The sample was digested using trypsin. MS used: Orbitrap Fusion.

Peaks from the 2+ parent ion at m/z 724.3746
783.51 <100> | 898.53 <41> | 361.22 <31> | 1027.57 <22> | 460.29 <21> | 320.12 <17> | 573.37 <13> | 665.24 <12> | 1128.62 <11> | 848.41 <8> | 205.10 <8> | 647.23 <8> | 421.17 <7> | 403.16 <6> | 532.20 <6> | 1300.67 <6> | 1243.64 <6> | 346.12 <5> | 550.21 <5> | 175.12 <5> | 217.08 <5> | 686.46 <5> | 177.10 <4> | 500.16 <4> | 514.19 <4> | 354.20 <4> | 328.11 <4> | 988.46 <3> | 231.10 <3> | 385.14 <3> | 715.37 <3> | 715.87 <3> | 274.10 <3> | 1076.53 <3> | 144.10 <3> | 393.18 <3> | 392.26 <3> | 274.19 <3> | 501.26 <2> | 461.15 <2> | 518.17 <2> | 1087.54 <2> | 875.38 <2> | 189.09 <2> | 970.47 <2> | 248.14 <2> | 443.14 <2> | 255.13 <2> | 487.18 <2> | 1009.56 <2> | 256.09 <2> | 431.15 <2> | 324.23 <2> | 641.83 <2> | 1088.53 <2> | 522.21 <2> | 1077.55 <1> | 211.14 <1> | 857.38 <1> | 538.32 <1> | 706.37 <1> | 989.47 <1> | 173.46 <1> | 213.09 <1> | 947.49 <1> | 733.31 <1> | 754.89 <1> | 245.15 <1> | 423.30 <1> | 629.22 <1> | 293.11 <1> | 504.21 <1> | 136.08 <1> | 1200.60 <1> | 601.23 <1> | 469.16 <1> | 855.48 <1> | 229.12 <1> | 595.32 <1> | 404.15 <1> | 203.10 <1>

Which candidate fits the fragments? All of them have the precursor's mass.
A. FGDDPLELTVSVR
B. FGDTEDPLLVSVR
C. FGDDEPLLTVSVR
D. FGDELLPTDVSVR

B. b and y ions with a match: 12 for A, 20 for B, 11 for C and 11 for D.

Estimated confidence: very high, 99%
Peak labels: 175.12 -> y1; 274.19 -> y2; 361.22 -> y3; 460.29 -> y4; 573.37 -> y5; 686.46 -> y6; 783.51 -> y7; 392.26 -> y7^2; 898.53 -> y8; 1027.57 -> y9; 1128.62 -> y10; 1243.64 -> y11; 1300.67 -> y12; 205.10 -> b2; 320.12 -> b3; 421.17 -> b4; 550.21 -> b5; 665.24 -> b6; 875.38 -> b8; 988.46 -> b9; 1009.56 -> y9-H2O; 641.83 -> y12-H2O^2; 403.16 -> b4-H2O; 532.20 -> b5-H2O; 647.23 -> b6-H2O; 177.10 -> a2; 393.18 -> a4; 715.37 -> p-H2O^2; 715.87 -> p-NH3^2; 189.09 -> internal DT-CO; 203.10 -> internal TE-CO; 211.14 -> internal PL; 213.09 -> internal DP; 217.08 -> internal DT; 231.10 -> internal TE; 256.09 -> internal GDT-H2O; 274.10 -> internal GDT; 324.23 -> internal PLL; 328.11 -> internal DTE-H2O; 346.12 -> internal DTE; 423.30 -> internal PLLV; 461.15 -> internal DTED